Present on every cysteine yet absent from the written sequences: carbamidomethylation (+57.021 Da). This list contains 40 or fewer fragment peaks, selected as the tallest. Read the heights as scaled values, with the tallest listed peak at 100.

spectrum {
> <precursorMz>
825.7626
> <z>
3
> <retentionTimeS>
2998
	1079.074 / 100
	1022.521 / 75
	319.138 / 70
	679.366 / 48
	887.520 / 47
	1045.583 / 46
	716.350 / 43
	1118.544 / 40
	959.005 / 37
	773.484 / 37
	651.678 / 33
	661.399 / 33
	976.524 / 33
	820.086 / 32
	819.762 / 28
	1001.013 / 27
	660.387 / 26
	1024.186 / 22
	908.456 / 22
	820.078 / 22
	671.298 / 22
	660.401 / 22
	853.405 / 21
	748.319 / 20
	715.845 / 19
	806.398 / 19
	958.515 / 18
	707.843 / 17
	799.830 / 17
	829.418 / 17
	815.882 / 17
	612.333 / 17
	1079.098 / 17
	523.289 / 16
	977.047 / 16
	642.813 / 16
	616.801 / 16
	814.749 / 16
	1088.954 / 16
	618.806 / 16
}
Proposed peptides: unidentified

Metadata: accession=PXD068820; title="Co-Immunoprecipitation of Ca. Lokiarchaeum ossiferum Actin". The biological material was derived from Candidatus Lokiarchaeum ossiferum. Experimental condition: material: formaldehyde-crosslinked cell lysate; treatment: anti-Lokiactin antibody pull-down; extract: immunoprecipitation, on-bead digest. Proteins were cut into peptides with trypsin. The instrument used was timsTOF HT.